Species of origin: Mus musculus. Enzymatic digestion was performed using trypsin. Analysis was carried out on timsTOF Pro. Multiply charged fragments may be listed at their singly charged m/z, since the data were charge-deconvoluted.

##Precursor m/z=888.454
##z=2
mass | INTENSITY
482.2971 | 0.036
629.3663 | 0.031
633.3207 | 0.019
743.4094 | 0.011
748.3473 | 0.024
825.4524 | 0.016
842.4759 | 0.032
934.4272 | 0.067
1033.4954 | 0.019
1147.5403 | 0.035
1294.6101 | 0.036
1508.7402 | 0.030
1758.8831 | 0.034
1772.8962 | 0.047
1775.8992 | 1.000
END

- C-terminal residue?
  Lysine, i.e. K.

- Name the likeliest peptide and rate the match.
  GPIK[+86.0368]FNVWDTAGQEK
Match confidence: fairly confident
Other candidates: -

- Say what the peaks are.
  - b(4), 482.30
- b(5), 629.37
- y(6), 633.32
- b(6), 743.41
- y(7), 748.35
- b(7)-NH3, 825.45
- b(7), 842.48
- y(8), 934.43
- y(9), 1033.50
- y(10), 1147.54
- y(11), 1294.61
- y(12), 1508.74
- p, 1775.90

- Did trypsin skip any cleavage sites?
  None.